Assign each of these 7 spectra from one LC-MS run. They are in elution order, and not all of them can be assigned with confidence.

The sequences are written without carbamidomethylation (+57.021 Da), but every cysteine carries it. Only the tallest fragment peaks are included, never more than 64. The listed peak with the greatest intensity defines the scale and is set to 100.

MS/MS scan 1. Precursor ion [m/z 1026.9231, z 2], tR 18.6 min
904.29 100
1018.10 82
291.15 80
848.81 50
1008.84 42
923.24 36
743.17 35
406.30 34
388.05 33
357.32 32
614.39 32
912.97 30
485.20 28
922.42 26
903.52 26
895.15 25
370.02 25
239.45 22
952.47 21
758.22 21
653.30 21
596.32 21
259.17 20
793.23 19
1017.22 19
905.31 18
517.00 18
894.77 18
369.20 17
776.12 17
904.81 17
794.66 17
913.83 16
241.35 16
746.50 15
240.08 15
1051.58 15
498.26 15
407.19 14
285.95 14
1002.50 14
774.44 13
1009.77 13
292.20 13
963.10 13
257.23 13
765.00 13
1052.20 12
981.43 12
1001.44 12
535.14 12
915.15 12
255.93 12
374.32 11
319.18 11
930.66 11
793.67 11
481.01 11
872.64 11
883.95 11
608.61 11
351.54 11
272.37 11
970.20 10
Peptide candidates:
1) LDQKEEEEEEEEEDGSK with an M+1 precursor (very high)
Monoisotopic mass: 2050.8338 Da
Explained intensity: 28%
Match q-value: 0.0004
Neutral mass: 2051.832 Da (M+1 peak)
Peak assignments: y3 at 291.15; y14^2 at 848.81; b6 at 743.17; y4 at 406.30; b3 at 357.32; b5 at 614.39; b4 at 485.20; y8 at 922.42; b5-H2O at 596.32; y7 at 793.23; y9 at 1051.58; b8 at 1001.44; y5 at 535.14

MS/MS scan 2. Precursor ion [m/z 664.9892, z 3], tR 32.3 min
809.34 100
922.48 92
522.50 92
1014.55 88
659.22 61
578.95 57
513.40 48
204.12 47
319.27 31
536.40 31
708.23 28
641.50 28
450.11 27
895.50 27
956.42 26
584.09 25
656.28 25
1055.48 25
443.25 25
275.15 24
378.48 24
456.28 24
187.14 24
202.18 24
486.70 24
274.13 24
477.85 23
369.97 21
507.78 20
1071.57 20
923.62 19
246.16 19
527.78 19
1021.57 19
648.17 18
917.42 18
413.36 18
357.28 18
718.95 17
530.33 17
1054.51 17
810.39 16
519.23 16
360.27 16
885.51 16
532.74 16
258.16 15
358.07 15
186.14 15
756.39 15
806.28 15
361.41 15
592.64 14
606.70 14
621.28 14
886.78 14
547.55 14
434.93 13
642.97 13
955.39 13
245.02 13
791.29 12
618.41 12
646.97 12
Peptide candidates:
1) RAEVGKDESVITEEMN(deam)GK (very high)
Monoisotopic mass: 1991.9470 Da
Explained intensity: 50%
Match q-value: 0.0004
Neutral mass: 1991.946 Da
Peak assignments: y7 at 809.34; y8 at 922.48; p-H2O^3 at 659.22; y5 at 578.95; b5 or y14^3 at 513.40; y2 at 204.12; y3 at 319.27; b10^2 at 536.40; y6 at 708.23; b6 at 641.50; y4 at 450.11; b16^2 at 895.50; b8^2 at 443.25; b4 at 456.28; y2-NH3 at 187.14; b9^2 at 486.70; b9-H2O^2 at 477.85; b10 at 1071.57; y8 isotope at 923.62; y9 at 1021.57; b3 at 357.28; y7 isotope at 810.39; b8 at 885.51; y2-H2O at 186.14; b7 at 756.39

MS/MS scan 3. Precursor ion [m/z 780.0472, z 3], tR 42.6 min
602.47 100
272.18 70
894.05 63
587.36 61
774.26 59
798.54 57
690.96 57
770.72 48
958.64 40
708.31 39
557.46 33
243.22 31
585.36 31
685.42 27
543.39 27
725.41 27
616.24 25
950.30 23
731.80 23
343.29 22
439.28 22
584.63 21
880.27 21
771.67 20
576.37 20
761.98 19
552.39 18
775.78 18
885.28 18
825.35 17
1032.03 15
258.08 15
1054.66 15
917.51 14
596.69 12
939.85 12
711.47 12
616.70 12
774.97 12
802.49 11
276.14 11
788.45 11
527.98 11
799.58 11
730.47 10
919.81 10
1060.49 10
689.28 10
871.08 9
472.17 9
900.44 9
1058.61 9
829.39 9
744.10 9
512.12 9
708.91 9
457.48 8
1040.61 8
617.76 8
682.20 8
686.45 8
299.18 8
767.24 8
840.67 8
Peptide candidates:
1) DRTQIAICPN(deam)NHEVHIYEK (low)
2) DRTQIAICPNN(deam)HEVHIYEK (low)
Too few site-determining ions to place the modification firmly.
Neutral mass: 2337.120 Da
Peak assignments (best match): b2 at 272.18; b15^2 at 894.05; p-H2O^3 at 774.26; b7 at 798.54; y11^2 at 690.96; y12^2 at 770.72; b8 at 958.64; b6 at 685.42; b6^2 at 343.29; y3 at 439.28; y4 at 552.39; b14^2 at 825.35; b17^2 at 1032.03; y8 at 1054.66; y7 at 917.51; b12^2 at 711.47; y2 at 276.14; y6 at 788.45; b7 isotope at 799.58; y15^2 at 919.81; y5 at 689.28; b6 isotope at 686.45

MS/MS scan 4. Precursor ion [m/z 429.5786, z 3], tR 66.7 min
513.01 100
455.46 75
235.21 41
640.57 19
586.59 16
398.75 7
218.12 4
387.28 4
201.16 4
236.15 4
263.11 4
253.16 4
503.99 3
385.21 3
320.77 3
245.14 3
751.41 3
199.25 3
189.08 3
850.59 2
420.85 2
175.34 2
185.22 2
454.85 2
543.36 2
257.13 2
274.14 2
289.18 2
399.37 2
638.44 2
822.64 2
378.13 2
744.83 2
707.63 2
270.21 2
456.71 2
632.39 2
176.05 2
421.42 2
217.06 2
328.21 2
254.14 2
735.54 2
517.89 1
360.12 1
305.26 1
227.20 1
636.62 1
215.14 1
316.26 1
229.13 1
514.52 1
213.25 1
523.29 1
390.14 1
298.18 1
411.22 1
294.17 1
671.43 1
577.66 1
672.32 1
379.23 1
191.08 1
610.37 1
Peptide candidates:
1) N(deam)FDLRPGVIVR (very high)
Monoisotopic mass: 1285.7143 Da
Explained intensity: 75%
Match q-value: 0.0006
Neutral mass: 1285.714 Da
Peak assignments: y9^2 at 513.01; y8^2 at 455.46; a2 at 235.21; y6 at 640.57; y10^2 at 586.59; y7^2 at 398.75; y3 at 387.28; b2 at 263.11; y6^2 at 320.77; b2-H2O at 245.14; y5 at 543.36; y2-NH3 at 257.13; y2 at 274.14

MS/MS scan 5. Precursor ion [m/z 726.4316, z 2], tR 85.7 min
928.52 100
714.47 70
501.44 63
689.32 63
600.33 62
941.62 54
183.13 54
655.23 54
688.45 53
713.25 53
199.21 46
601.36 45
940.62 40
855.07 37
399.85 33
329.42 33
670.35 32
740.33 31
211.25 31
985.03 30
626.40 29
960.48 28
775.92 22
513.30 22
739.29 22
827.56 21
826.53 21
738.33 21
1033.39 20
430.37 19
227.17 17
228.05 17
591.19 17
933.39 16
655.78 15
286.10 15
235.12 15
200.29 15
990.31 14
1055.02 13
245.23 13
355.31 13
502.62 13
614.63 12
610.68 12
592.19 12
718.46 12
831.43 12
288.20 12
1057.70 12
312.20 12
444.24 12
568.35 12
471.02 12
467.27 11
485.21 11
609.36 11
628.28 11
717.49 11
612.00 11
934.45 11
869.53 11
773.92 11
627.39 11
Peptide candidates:
1) LLN(deam)GINIIVATPGR (high)
2) LLNGIN(deam)IIVATPGR (very low)
Too few site-determining ions to place the modification firmly.
Monoisotopic mass: 1450.8508 Da
Explained intensity: 31%
Neutral mass: 1450.849 Da
Peak assignments (best match): y5 at 501.44; y6 at 600.33; y7 at 713.25; a2 at 199.21; y9 at 940.62; y3 at 329.42; y13^2 at 670.35; b6 at 626.40; b7 at 739.29; y8 at 826.53; y4 at 430.37; b2 at 227.17; y5 isotope at 502.62; y3-NH3 at 312.20; y9^2 at 471.02; b6-NH3 at 609.36; p-H2O^2 at 717.49; b6 isotope at 627.39

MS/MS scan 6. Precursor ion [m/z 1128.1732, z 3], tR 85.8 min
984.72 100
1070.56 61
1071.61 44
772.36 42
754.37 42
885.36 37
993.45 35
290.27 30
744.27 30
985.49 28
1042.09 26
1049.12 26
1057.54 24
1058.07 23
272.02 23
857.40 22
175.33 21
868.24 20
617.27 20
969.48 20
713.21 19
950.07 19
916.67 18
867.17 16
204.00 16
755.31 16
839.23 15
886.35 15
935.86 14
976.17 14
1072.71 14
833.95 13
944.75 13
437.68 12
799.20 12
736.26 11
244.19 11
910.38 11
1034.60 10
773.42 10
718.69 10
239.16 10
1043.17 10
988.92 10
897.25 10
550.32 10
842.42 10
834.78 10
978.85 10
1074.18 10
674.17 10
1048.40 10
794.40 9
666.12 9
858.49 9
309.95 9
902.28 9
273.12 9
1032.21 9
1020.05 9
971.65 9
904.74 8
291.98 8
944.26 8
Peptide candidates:
1) ECEDTHLGEEVDRNWNEVVTQQYLFDR with an M+1 precursor (high)
2) ECEDTHLGEEVDRNWN(deam)EVVTQQYLFDR (very low)
Either deamidation, or the instrument picked a heavier isotope.
Monoisotopic mass: 3380.5004 Da
Explained intensity: 44%
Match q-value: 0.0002
Neutral mass: 3381.498 Da (M+1 peak)
Peak assignments (best match): y15^2 at 984.72; y8 at 1070.56; y8 isotope at 1071.61; b6 at 772.36; b6-H2O at 754.37; b7 at 885.36; y2 at 290.27; y16^2 at 1042.09; b17^2 at 1057.54; y1 at 175.33; b5-H2O at 617.27; y7 at 969.48; b6-H2O isotope at 755.31; b7 isotope at 886.35; b6 isotope at 773.42; y4 at 550.32

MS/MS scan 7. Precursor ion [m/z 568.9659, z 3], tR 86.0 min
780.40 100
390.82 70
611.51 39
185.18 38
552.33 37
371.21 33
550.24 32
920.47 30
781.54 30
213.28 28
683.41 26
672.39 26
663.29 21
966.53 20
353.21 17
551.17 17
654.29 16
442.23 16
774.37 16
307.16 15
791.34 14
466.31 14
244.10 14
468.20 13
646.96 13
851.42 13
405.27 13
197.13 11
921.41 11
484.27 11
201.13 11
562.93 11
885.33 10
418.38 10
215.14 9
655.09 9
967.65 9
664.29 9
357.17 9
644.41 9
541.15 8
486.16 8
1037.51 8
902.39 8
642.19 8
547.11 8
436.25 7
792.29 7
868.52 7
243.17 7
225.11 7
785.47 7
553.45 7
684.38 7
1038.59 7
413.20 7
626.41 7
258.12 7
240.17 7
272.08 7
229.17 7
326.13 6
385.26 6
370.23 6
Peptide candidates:
1) VIISAPSADAPMFVMGV (high)
Monoisotopic mass: 1703.8627 Da
Explained intensity: 36%
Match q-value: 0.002
Neutral mass: 1703.876 Da
Peak assignments: y7 at 780.40; a2 at 185.18; y5 at 552.33; y7 isotope at 781.54; b2 at 213.28; y6 at 683.41; y9 at 966.53; b5-H2O at 466.31; y8 at 851.42; y4 at 405.27; y9 isotope at 967.65; y10 at 1037.51; b16-H2O^2 at 785.47; y6 isotope at 684.38; b4 at 413.20; b8^2 at 370.23

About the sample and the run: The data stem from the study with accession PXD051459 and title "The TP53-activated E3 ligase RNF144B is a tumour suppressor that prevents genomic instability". This sample is of Mus musculus origin. The sample: material: oncogene-expressing (E1A, HRas G12V) mouse embryonic fibroblasts; genotype: Rnf144b knockdown (shRNA); medium: DMEM with 10% FBS. The proteins underwent trypsin digestion. The mass spectrometer used was Orbitrap Eclipse, with HCD as the fragmentation method. Expect fragment mass errors of up to 0.5 m/z.